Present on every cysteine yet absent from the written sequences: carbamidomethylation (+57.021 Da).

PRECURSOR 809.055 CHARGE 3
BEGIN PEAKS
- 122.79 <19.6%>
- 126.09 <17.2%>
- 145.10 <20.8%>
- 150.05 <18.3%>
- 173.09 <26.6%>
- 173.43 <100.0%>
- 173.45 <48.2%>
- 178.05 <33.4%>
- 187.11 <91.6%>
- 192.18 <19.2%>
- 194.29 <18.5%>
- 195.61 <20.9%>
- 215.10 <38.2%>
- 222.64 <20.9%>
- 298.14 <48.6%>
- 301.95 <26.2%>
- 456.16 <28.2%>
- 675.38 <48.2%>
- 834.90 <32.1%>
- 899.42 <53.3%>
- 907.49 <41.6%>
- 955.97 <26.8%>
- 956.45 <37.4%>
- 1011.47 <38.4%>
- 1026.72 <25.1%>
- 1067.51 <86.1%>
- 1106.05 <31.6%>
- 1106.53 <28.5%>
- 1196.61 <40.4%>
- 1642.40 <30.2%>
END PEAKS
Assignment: DVTAQLESEQEKYNDTAQSLR
Confidence: probable
Modifications: none
Monoisotopic mass: 2424.1405 Da
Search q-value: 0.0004
Protein match: Hyaluronan mediated motility receptor (Hmmr, Q00547)
Neutral mass: 2424.143 Da
Peak identities:
145.10	TA-CO internal
173.09	TA internal
187.11	a2
215.10	b2
298.14	b3-H2O
675.38	y6
834.90	y14²⁺
899.42	y15²⁺
955.97	y16²⁺
1011.47	y17-NH3²⁺
1067.51	y9
1106.05	y19²⁺

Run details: Origin (species): Mus musculus. The sample: material: testis lysate; treatment: SLX/SLXL1 antibody immunoprecipitation. The proteins underwent trypsin digestion. Peptides were fragmented with HCD.